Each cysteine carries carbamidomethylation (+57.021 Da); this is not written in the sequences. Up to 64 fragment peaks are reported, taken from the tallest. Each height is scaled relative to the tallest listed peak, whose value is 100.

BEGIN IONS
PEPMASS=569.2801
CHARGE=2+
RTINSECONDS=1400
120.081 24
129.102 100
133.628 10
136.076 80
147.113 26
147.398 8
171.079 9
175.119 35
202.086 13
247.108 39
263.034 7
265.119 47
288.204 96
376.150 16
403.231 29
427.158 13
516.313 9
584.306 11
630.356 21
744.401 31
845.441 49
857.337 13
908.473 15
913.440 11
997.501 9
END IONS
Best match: EYTNNIDIR
Match confidence: high
Competing matches: none close
Precursor mass error: -0.5 ppm; Intensity explained: 57%; Bond coverage: 7 of 8; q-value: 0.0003; Neutral mass: 1136.546 Da
Annotated peaks: 136.076 immonium Y, 175.119 y1, 265.119 a2, 288.204 y2, 376.150 b3-H2O, 403.231 y3, 516.313 y4, 630.356 y5, 744.401 y6, 845.441 y7

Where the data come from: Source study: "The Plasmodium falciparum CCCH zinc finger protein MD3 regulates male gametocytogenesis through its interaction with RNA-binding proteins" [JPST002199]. The digestion used trypsin. Fragmented by HCD.